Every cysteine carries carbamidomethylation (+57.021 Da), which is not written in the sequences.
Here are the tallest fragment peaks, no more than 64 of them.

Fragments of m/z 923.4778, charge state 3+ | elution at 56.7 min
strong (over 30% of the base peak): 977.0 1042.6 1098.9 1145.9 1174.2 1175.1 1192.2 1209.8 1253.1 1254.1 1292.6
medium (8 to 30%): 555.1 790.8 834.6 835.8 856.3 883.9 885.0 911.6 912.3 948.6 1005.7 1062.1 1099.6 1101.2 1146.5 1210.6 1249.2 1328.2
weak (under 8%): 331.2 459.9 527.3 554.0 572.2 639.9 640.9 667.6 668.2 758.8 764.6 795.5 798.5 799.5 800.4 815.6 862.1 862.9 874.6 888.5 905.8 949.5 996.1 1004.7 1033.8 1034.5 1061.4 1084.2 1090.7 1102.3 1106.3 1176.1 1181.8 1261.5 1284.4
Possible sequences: {"LASNWLMGEVSAYLNSEKVELADTK": "90%"}
Elemental formula: C122H194N30O41S; Mass error: +13.6 ppm; Backbone bonds with an ion: 11 of 24; Precursor neutral mass: 2767.412 Da; Order taken from the database: A12-K25
Interpreted peaks:
m/z 790.8: y14^2
m/z 834.6: y15^2
m/z 883.9: y16^2
m/z 948.6: y17^2
m/z 977.0: y18^2
m/z 1042.6: y19^2
m/z 1098.9: y20^2
m/z 1192.2: y21^2
m/z 1249.2: y22^2
m/z 1292.6: y23^2
m/z 1328.2: y24^2
m/z 572.2: b5
m/z 555.1: b5-17
m/z 856.3: b8-17 or y23-18^3

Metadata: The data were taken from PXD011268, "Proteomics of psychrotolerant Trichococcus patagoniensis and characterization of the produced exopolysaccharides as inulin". The sample was prepared from Trichococcus patagoniensis. Sample details: strain: DSM 18806T; material: cells; treatment: growth at 30 °C; extract: French press lysate, in-gel tryptic digest; fraction: gel slice b. Digest: trypsin. Instrument = LTQ Orbitrap; fragmentation = CID. MS2 resolution: low (0.5 m/z tolerance).